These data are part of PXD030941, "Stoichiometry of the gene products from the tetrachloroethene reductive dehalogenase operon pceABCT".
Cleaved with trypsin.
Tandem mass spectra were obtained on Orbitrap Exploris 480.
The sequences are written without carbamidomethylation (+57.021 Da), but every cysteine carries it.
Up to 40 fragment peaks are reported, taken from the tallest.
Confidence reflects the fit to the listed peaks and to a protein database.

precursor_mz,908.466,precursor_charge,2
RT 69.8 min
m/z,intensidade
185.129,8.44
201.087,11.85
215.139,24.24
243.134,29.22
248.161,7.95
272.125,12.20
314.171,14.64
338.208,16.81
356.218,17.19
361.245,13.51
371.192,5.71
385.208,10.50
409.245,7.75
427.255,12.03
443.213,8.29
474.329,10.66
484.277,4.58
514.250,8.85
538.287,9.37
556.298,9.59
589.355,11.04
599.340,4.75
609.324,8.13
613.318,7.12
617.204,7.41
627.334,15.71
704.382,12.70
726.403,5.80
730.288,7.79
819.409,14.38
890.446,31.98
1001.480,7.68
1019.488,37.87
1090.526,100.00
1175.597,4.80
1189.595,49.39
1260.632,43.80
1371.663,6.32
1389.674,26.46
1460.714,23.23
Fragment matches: 185.129 -> int LA, 201.087 -> int AE, 215.139 -> a2, 243.134 -> b2, 248.161 -> y2, 272.125 -> int AEA, 314.171 -> int LAE, 338.208 -> b3-H2O, 356.218 -> b3, 361.245 -> y3, 371.192 -> int AEAV, 385.208 -> int LAEA, 409.245 -> b4-H2O, 427.255 -> b4, 474.329 -> y4, 538.287 -> b5-H2O, 556.298 -> b5, 589.355 -> y5, 599.340 -> a6, 609.324 -> b6-H2O, 627.334 -> b6, 704.382 -> y6, 726.403 -> b7, 819.409 -> y7, 890.446 -> y8, 1001.480 -> y9-H2O, 1019.488 -> y9, 1090.526 -> y10, 1189.595 -> y11, 1260.632 -> y12, 1371.663 -> y13-H2O, 1389.674 -> y13, 1460.714 -> y14
What it could be: {"EILAEAVAEADDDILTK": 0.99}
PTMs: none
Elemental formula: C78H130N18O31
Matched intensity: 93%
Cleavages seen: 14 of 16
Measured neutral mass: 1814.917 Da
Order not fixed by the main ion series: E1-I2, T16-K17